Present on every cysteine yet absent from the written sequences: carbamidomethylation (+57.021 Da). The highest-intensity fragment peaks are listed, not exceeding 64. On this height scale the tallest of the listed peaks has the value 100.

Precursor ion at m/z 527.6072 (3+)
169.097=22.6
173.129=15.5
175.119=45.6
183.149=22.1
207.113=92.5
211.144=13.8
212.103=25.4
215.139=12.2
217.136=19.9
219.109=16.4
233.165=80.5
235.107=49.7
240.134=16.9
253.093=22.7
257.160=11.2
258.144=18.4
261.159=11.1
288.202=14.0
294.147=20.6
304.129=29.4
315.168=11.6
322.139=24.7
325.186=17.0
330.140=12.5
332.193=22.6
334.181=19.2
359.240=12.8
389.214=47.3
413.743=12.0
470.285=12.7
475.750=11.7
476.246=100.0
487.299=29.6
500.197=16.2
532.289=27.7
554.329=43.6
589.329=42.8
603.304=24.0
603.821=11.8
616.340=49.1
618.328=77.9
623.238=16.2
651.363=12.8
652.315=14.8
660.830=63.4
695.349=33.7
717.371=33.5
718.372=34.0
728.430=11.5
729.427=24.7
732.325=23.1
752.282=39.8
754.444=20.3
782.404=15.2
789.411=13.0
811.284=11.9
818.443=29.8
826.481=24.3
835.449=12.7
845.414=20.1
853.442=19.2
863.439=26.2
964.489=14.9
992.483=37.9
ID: FIDRYPAELSGGQK - firm
Modified residues: none
Precursor error: +0.2 ppm
Bonds covered: 10 of 13
From protein: Peptide/nickel/opine uptake family ABC transporter, ATP-binding protein (SPO2998, Q5LP52)
Location: 412-425
Organism: Ruegeria pomeroyi
Marked peaks: a2 233.17; y2-H2O 257.16; y2-NH3 258.14; b2 261.16; y3-NH3 315.17; int. SGGQ 330.14; y3 332.19; y4 389.21; y5 476.25; b4 532.29; y6 589.33; y12-NH3++ 652.32; y12++ 660.83; b5 695.35; y13++ 717.37; y7 718.37; y8 789.41; a7 835.45; b7 863.44; a8 964.49; b8 992.48
Likely also present: DHPGSEEPLEQAIR (3+), giving y1 175.12; b2 253.09; y2 288.20; y3 359.24; y4 487.30; y5 616.34; b6 623.24; y6 729.43; b7 752.28; y7 826.48

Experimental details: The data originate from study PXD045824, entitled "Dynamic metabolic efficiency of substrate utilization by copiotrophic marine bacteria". The study's record names Alteromonas macleodii and Ruegeria pomeroyi DSS-3. The proteins had been digested by trypsin. Measurements were performed with Orbitrap Fusion as the instrument.